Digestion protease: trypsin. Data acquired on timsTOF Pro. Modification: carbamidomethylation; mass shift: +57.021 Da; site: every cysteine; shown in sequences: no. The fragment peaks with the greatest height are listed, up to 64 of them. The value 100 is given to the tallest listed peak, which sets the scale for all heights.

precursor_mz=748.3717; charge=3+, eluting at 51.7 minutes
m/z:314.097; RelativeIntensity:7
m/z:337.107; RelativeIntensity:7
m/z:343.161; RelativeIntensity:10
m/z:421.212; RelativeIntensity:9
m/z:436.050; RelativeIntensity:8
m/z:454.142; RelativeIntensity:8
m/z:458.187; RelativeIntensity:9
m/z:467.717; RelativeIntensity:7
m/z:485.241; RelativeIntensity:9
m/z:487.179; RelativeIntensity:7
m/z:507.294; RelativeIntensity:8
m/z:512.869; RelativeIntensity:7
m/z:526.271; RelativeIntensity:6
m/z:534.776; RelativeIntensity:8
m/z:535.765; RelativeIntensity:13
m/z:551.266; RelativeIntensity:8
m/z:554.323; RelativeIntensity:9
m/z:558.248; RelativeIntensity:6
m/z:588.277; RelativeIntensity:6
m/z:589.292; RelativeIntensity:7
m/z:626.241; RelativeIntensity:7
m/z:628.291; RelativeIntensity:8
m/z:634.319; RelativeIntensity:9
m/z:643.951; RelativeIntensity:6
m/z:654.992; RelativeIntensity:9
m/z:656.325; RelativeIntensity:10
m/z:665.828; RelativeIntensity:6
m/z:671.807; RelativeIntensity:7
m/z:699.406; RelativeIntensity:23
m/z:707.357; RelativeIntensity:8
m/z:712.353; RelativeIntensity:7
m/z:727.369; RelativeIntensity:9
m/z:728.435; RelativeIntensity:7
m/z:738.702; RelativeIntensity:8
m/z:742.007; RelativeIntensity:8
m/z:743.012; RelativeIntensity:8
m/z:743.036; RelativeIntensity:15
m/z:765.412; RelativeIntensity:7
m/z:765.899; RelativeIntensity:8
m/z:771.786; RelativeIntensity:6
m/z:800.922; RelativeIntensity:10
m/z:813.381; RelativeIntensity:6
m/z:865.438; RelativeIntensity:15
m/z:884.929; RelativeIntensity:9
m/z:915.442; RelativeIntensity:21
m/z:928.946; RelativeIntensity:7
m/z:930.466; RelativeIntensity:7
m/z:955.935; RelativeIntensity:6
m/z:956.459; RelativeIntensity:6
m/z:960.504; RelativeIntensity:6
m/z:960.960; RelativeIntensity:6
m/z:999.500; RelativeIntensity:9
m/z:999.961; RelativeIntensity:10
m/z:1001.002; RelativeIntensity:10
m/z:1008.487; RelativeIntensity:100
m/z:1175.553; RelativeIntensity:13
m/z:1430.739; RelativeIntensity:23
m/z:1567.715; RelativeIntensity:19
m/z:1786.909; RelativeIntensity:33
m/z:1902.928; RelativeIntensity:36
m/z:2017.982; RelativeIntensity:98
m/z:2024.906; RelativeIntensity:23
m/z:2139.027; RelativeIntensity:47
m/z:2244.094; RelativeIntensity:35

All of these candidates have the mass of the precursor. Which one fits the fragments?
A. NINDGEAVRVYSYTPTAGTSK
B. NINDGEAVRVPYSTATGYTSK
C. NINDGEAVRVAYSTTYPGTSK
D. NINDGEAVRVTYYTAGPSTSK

(B)

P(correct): 99%
Peak identities: 343.161 [internal IND], 485.241 [b9++], 526.271 [b10-NH3++], 534.776 [b10++], 588.277 [y11++], 626.241 [b6-NH3+], 656.325 [y6+], 707.357 [y13-NH3++], 727.369 [y7+], 765.412 [y14++], 800.922 [y15++], 813.381 [b8+], 865.438 [y16++], 915.442 [y9+], 999.500 [y19-H2O++], 999.961 [y19-NH3++], 1008.487 [y19++], 1175.553 [y11+], 1430.739 [y13+], 1786.909 [y17+]